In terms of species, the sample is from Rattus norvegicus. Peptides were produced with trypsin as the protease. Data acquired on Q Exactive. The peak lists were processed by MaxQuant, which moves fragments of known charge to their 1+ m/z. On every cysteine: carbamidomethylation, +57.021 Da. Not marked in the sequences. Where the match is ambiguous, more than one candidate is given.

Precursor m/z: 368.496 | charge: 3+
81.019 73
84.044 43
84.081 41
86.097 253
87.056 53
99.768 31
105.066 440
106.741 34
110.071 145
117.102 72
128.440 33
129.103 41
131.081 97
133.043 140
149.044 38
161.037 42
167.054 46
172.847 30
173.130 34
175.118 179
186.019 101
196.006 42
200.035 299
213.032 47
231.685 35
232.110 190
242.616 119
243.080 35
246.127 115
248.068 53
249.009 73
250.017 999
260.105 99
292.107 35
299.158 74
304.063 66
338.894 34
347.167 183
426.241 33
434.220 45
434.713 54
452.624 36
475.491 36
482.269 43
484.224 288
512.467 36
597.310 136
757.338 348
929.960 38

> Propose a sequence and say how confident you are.
SCVCLHGDR (prob. 99%)

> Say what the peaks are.
y_6 at 757.338 | y_4 at 484.224 | immonium L/I at 86.097 | y_3 at 347.167 | y_1 at 175.118 | immonium H at 110.071 | immonium C(cam) at 133.043 | y_5 at 597.310 | y_4(2+) at 242.616 | y_5(2+) at 299.158 | b_2 at 248.068